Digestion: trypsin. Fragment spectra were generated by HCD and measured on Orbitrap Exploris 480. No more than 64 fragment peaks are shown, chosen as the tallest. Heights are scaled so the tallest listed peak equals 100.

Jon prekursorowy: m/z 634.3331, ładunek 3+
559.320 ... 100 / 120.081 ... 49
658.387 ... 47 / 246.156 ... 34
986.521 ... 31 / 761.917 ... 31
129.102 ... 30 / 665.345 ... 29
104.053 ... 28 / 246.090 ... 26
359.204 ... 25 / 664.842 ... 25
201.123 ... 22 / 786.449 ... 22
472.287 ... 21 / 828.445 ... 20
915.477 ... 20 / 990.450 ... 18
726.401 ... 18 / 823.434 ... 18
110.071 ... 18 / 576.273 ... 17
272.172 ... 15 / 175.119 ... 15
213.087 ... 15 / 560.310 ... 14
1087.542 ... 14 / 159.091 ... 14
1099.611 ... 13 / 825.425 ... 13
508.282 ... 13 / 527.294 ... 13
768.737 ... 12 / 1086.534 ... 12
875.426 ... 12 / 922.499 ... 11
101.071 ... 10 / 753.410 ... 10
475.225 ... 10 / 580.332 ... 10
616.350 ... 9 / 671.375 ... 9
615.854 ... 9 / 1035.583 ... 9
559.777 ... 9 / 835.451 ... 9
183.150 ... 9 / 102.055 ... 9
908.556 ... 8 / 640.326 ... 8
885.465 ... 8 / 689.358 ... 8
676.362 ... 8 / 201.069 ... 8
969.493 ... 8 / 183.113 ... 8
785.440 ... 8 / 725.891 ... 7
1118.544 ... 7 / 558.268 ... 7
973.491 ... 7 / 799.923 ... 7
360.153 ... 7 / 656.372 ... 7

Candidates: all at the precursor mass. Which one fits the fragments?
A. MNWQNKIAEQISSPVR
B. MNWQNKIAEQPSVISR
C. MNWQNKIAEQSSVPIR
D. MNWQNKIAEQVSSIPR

D, MNWQNKIAEQVSSIPR.

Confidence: 0.90
Ions assigned:
* 101.07 = imm. Q
* 102.06 = imm. E
* 104.05 = imm. M
* 159.09 = imm. W
* 175.12 = y1
* 246.09 = b2
* 272.17 = y2
* 472.29 = y4
* 558.27 = b9++
* 559.32 = y5
* 658.39 = y6
* 671.38 = y12++
* 726.40 = y13-H2O++
* 786.45 = y7
* 828.45 = y14++
* 885.47 = y15++
* 969.49 = y9-NH3
* 986.52 = y9
* 1099.61 = y10
Probable co-eluting peptide: EVLMRVDFNVPLKDGEITNDAR (4+), giving y2 246.16, y4 475.23, y5 576.27, y6 689.36, y8 875.43, y9 990.45, y10 1118.54